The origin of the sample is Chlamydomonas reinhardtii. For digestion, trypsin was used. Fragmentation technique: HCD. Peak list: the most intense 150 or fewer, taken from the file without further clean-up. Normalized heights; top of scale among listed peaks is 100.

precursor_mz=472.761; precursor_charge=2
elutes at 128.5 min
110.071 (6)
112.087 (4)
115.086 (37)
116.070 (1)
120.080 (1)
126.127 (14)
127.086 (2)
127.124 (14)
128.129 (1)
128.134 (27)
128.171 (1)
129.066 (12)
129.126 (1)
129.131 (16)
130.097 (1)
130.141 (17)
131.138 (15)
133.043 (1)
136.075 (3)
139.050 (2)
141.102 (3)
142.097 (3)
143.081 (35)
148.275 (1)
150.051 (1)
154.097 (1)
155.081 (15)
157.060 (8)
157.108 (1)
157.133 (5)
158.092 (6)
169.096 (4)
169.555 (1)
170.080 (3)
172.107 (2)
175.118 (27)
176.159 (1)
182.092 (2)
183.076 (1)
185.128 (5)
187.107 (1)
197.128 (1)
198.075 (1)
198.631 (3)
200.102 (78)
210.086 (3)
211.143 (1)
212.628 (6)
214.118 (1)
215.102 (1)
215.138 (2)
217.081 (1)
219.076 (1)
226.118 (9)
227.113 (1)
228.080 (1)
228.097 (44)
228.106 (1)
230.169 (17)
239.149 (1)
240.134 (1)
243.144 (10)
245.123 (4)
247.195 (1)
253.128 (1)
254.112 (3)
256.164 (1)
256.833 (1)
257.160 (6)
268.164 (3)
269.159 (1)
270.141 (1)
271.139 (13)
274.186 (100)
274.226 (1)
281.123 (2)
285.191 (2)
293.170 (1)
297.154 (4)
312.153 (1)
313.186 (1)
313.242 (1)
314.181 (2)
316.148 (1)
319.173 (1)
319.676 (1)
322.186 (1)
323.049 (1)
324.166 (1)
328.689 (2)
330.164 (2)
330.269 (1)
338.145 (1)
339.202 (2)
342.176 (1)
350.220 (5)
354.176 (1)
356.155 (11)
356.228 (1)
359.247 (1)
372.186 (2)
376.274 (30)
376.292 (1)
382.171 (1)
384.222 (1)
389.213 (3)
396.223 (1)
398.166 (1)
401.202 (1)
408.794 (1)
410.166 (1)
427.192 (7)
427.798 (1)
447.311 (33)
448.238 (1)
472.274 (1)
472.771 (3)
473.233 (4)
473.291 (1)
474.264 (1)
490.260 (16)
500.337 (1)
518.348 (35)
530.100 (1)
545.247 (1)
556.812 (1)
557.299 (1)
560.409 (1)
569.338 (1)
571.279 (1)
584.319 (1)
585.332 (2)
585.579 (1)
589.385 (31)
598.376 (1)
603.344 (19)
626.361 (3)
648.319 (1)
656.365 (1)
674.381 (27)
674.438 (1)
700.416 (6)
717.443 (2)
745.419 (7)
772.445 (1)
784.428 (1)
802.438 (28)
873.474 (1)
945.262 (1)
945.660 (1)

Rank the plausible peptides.
AAGAALTDVR - 0.99

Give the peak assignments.
- immonium R-NH3, 112.087
- a2+, 115.086
- tag reporter, 126.127
- tag reporter, 127.124
- tag reporter, 128.129
- tag reporter, 128.134
- internal-AG, 129.066
- tag reporter, 129.126
- tag reporter, 129.131
- tag reporter, 130.141
- tag reporter, 131.138
- b2+, 143.081
- y1-H2O+, 157.108
- internal-AL-CO, 157.133
- y1-NH3+, 158.092
- a3+, 172.107
- y1+, 175.118
- b3-H2O+, 182.092
- internal-AL, 185.128
- internal-DV-CO, 187.107
- internal-LT-H2O, 197.128
- b3+, 200.102
- internal-DV, 215.102
- internal-LT, 215.138
- internal-TD, 217.081
- a4+, 243.144
- b4-H2O+, 253.128
- internal-AAL, 256.164
- y2-NH3+, 257.160
- b4+, 271.139
- y2+, 274.186
- y5-H2O++, 293.170
- internal-LTD-H2O, 312.153
- internal-GAAL, 313.186
- a5+, 314.181
- internal-TDV, 316.148
- b5-H2O+, 324.166
- y6-H2O++, 328.689
- internal-LTD, 330.164
- b5+, 342.176
- y3-NH3+, 372.186
- y3+, 389.213
- internal-ALTD, 401.202
- y4+, 490.260
- y5-H2O+, 585.332
- y5+, 603.344
- y6-H2O+, 656.365
- y6+, 674.381
- y7+, 745.419
- y8-H2O+, 784.428
- y8+, 802.438
- y9+, 873.474